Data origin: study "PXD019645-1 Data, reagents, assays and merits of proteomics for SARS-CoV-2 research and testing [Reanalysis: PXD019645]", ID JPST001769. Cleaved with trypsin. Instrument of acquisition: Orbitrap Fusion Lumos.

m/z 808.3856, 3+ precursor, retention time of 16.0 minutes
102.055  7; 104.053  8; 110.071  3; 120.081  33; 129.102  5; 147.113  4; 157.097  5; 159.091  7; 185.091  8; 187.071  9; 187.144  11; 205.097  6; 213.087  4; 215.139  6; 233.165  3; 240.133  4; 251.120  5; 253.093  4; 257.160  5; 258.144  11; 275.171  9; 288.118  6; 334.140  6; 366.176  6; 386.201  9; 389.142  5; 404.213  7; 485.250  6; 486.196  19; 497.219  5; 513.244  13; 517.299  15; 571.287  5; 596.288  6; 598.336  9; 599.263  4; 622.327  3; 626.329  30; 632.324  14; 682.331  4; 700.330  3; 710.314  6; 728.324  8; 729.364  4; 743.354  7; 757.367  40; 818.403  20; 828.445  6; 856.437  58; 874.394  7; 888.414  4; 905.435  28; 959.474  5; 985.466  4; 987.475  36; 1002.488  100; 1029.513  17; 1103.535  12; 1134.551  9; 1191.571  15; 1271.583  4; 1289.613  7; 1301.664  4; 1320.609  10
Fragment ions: y1 (147.113), y2 (275.171), y3 (404.213), y4 (517.299), y5 (632.324), y6 (818.403), y7 (905.435), y8 (1002.488), y9 (1103.535), b4 (513.244), b5 (626.329), b6 (757.367), b7 (856.437), b8 (987.475), b9 (1134.551), b10 (1191.571), b10 2+ (596.288), b11 (1320.609), y1-H2O (129.102), y2-H2O (257.160), y2-NH3 (258.144), y3-H2O (386.201), y7-NH3 (888.414), y8-NH3 (985.466), y11-H2O (1271.583), a2 (233.165), a4 (485.250), a5 (598.336), a7 (828.445), internal PS-CO (157.097), internal PS (185.091), internal GE (187.071), internal FG (205.097), internal DH (253.093), internal GET (288.118), internal FGE (334.140), internal IDH (366.176), internal SWD (389.142), internal PSWD (486.196), internal DHLM (497.219), internal PSWDLE (728.324), immonium E (102.055), immonium M (104.053), immonium H (110.071), immonium F (120.081), immonium W (159.091)
Hits:
* FIDHLMVMFGETPSWDLEQK [99%]
Calculated monoisotopic mass: 2422.1337 Da
Intensity explained: 86%
Order not fixed by the main ion series: F1-H4